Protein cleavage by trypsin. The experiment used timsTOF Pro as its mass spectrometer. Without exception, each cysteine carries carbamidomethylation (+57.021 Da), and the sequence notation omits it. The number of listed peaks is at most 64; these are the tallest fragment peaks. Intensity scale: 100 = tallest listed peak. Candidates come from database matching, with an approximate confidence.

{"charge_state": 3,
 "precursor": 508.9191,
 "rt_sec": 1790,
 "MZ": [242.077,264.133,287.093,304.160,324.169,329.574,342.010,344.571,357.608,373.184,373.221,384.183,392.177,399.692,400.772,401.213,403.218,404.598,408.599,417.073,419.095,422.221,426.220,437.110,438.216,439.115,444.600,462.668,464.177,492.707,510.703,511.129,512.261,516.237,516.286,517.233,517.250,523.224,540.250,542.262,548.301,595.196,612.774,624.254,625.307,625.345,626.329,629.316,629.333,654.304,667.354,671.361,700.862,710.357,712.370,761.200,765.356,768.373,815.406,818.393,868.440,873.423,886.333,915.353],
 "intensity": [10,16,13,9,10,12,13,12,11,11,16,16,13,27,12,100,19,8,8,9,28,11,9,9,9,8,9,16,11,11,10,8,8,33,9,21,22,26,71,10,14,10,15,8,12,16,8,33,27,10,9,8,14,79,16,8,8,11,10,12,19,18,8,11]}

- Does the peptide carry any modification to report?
  The answer is no.

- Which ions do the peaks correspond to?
  304.160 is y2+, 384.183 is y3-NH3+, 399.692 is y6-NH3++, 401.213 is y3+, 516.237 is y4+, 523.224 is b5-NH3+, 540.250 is b5+, 629.333 is y5+, 710.357 is b7+, 815.406 is y6+

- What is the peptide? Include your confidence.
  1. RPDGNIGWIDPER (prob. 0.99)

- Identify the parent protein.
  Ribosome hibernation promoting factor (hpf, A0A0H3CE34), residues 185 to 197.